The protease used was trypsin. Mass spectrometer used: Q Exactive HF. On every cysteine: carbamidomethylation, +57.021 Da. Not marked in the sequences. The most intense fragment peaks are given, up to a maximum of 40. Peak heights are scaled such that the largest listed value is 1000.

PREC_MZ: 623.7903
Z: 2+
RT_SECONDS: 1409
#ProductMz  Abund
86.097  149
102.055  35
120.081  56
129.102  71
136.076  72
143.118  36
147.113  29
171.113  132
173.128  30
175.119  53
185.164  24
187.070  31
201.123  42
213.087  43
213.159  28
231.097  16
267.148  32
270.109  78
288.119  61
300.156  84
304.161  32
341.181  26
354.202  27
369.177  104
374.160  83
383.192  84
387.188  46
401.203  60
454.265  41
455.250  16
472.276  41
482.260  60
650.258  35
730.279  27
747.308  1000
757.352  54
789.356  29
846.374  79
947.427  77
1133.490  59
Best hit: IGETVPGCEER
Confidence: 0.99
Molecular formula: C50H83N15O20S | Calculated monoisotopic mass: 1245.5660 Da | Intensity explained: 79% | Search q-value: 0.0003 | Measured neutral mass: 1245.566 Da | Order taken from the database: G7-E9
Assignments: L/I immonium 86.097, E immonium 102.055, a2 143.118, b2 171.113, internal TV-CO 173.128, y1 175.119, internal GE 187.070, internal TV 201.123, internal ET-H2O 213.087, internal ET 231.097, internal GET-H2O 270.109, internal GET 288.119, b3 300.156, y2 304.161, y6^2 374.160, b4-H2O 383.192, internal GETV 387.188, b4 401.203, b5-H2O 482.260, y5 650.258, y6-NH3 730.279, y6 747.308, y7 846.374, y8 947.427, y10 1133.490